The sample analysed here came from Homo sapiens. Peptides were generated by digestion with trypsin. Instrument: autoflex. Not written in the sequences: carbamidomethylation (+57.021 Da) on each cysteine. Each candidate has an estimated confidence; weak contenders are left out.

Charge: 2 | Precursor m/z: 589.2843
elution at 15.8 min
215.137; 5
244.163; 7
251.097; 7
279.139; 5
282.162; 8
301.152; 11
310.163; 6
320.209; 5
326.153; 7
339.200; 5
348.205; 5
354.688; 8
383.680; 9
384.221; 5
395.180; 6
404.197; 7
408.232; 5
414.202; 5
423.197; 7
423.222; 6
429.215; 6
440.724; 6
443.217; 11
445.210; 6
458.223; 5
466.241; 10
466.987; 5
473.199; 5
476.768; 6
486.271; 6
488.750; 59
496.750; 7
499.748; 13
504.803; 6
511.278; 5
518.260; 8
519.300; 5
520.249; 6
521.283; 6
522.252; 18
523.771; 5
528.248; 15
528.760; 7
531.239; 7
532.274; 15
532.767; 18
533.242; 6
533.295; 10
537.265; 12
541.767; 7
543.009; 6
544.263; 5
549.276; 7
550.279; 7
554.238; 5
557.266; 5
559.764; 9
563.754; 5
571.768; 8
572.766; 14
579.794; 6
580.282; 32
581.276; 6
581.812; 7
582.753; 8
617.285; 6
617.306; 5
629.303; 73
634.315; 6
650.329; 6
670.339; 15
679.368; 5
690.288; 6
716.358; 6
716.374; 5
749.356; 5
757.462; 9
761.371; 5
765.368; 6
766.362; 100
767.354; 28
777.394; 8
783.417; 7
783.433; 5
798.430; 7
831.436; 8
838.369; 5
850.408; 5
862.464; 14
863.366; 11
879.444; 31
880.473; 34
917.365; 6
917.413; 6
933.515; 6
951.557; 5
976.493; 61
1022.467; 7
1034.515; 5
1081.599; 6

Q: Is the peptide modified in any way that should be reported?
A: No modification to report.

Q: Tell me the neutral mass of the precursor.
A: 1176.554 Da, calculated as (m/z − 1.00728) × 2.

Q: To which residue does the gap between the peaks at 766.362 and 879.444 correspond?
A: Here the gap is 113.082, a match for leucine or isoleucine (L/I) with its residue mass of 113.084.

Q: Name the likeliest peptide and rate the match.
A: NSPLHYYQR
Confidence in the match: firm
Other contenders: nothing close

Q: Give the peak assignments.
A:
348.205 → PLH internal
383.680 → y5^2
466.241 → y3
488.750 → y7^2
521.283 → a5
532.274 → y8^2
549.276 → b5
580.282 → p-H2O^2
629.303 → y4
766.362 → y5
879.444 → y6
976.493 → y7

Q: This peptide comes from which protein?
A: Transmembrane protein 45B (TMEM45B, Q96B21), residues 36 to 44.

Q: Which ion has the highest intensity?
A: mz=766.362; ion=y5; description=the last 5 residues (HYYQR), charge 1+

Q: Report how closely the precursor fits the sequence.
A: Error -11.5 ppm vs. calculated m/z 589.2911.